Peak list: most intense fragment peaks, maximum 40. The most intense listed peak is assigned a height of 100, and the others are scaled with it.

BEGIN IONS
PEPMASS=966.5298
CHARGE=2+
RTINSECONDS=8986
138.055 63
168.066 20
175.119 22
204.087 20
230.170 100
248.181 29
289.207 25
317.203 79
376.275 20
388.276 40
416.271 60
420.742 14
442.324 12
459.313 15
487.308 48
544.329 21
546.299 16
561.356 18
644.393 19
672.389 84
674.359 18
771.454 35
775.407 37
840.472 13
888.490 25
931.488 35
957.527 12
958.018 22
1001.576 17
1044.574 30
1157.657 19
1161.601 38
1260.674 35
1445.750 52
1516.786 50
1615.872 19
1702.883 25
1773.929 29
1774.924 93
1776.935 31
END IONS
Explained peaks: {"tag ion": 230.170, "b5": 672.389, "b1": 317.203, "b2": 416.271, "y15": 1445.750, "y16": 1516.786, "b3": 487.308, "a2": 388.276, "y12": 1161.601, "y9": 775.407, "b7": 931.488, "b6": 771.454, "y13": 1260.674, "b8": 1044.574, "a1": 289.207, "y10": 888.490, "precursor-NH3++": 958.018, "y1": 175.119, "b4": 544.329, "y17": 1615.872, "a5": 644.393, "b9": 1157.657, "y8": 674.359, "y11": 1001.576, "y6": 546.299, "a3": 459.313, "precursor-H2O++": 957.527}
Leading candidate: [TMT6plex]-SVAGQVC[Carbamidomethyl]LITGAGSGLGR
Certainty: very strong
PTMs: a TMT 6/10/11-plex tag on the N-terminus and carbamidomethylation on C7
Molecular formula: C78[13C]4H143N24[15N]O26S
Intensity explained: 72%
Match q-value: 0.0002
Protein match: Retinol dehydrogenase 10 (RDH10, Q8IZV5)
Protein positions: 33-50
Observed mass: 1931.045 Da
Residues whose order the peaks leave open: G11-A12, G13-G17

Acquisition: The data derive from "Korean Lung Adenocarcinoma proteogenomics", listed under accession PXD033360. The origin of the sample is Homo sapiens. Sample details: material: lung tissue; clinical group: never-smoker lung adenocarcinoma without EGFR or ALK alteration; extract: tryptic peptides, high-pH reversed-phase fraction, global proteome; fraction: 10. Cleaved with trypsin. MS instrument: Q Exactive | fragmentation: HCD.